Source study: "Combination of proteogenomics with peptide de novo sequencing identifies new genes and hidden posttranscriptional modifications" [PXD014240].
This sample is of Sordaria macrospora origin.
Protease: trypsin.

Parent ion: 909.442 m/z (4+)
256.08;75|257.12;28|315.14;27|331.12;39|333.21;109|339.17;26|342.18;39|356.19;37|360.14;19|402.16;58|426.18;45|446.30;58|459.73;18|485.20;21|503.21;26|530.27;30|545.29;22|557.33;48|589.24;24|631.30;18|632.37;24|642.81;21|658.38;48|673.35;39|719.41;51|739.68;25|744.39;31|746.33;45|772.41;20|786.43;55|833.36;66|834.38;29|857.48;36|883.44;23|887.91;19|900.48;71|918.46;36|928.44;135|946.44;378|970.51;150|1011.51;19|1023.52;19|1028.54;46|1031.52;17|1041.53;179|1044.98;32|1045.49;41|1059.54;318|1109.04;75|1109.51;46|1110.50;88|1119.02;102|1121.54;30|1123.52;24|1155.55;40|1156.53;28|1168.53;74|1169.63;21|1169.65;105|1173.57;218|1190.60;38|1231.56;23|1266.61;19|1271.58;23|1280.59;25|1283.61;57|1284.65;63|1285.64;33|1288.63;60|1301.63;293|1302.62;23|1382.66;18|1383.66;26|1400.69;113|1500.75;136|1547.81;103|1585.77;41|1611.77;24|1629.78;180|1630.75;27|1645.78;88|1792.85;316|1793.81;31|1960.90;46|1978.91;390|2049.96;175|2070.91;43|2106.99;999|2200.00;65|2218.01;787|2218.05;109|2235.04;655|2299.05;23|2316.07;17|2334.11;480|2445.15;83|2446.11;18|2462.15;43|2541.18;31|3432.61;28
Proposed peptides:
1. DSAGATKDSLINQVQGAWYESEDKAHNSWLSVK, near certain, 99%
Formula: C158H240N44O55; Intensity explained: 80%; Cleavages seen: 25 of 32; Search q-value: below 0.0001; Organism: Sordaria macrospora; Observed mass: 3633.739 Da
Fragment assignments:
y3: 333.21
y4: 446.30
y5: 632.37
y6: 719.41
y8: 970.51
y9: 1041.53
y10: 1169.65
y11: 1284.65
y13: 1500.75
y14: 1629.78
y15: 1792.85
y16: 1978.91
y17: 2049.96
y18: 2106.99
y19: 2235.04
y20: 2334.11
y21: 2462.15
y22^2: 1288.63
b4: 331.12
b5: 402.16
b6: 503.21
b7: 631.30
b8: 746.33
b9: 833.36
b10: 946.44
b11: 1059.54
b11^2: 530.27
b12: 1173.57
b13: 1301.63
b14: 1400.69
b16: 1585.77
y9-H2O: 1023.52
y14-H2O: 1611.77
y15-H2O^2: 887.91
y16-H2O: 1960.90
y18-H2O^2: 1044.98
y18-NH3^2: 1045.49
y19-NH3: 2218.01
y19-H2O^2: 1109.04
y19-NH3^2: 1109.51
y20-H2O: 2316.07
y21-NH3: 2445.15
b6-H2O: 485.20
b10-H2O: 928.44
b12-H2O: 1155.55
b12-NH3: 1156.53
b13-H2O: 1283.61
b13-NH3^2: 642.81
b14-NH3: 1383.66
QGA internal: 257.12
GAW internal: 315.14
NQV internal: 342.18
INQ internal: 356.19